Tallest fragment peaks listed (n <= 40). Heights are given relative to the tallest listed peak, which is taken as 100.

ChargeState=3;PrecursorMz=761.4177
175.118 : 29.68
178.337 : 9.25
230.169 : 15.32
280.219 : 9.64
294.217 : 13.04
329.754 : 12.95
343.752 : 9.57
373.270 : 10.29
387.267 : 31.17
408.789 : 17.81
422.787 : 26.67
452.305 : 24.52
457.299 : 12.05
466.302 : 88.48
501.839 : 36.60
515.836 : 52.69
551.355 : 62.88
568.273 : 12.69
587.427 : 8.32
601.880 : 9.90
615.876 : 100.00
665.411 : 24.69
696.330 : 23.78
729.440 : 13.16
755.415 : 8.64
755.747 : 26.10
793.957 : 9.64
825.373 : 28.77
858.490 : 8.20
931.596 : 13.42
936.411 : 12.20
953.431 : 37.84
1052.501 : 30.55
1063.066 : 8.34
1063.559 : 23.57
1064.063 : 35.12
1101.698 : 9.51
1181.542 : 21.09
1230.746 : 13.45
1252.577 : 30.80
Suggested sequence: [+229.1629]-K[+229.1629]VSASVAEVQEQYTER
Conf.: very high
Formula: C93[13C]8H166N24[15N]2O33 | Theoretical neutral mass: 2281.2320 Da | Error: -0.3 ppm | Matched intensity: 79% | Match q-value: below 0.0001 | Protein match: Inverted formin-2 (INF2, Q27J81) | Residues whose order the peaks leave open: Y13-E15
Peak annotations:
| m/z | ion |
|---|---|
| 175.118 | y1 |
| 230.169 | tag ion |
| 294.217 | b1²⁺ |
| 343.752 | b2²⁺ |
| 387.267 | b3²⁺ |
| 422.787 | b4²⁺ |
| 457.299 | b5-H2O²⁺ |
| 466.302 | b5²⁺ |
| 515.836 | b6²⁺ |
| 551.355 | b7²⁺ |
| 568.273 | y4 |
| 587.427 | b1 |
| 615.876 | b8²⁺ |
| 665.411 | b9²⁺ |
| 696.330 | y5 |
| 729.440 | b10²⁺ |
| 755.415 | precursor-H2O³⁺ |
| 755.747 | precursor-NH3³⁺ |
| 793.957 | b11²⁺ |
| 825.373 | y6 |
| 931.596 | b5 |
| 936.411 | y7-NH3 |
| 953.431 | y7 |
| 1052.501 | y8 |
| 1101.698 | b7 |
| 1181.542 | y9 |
| 1230.746 | b8 |
| 1252.577 | y10 |

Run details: Taxon: Homo sapiens. Conditions of this sample: material: cultured cells. Enzyme used for proteolysis: trypsin. Spectra were recorded on Orbitrap Fusion Lumos using HCD fragmentation.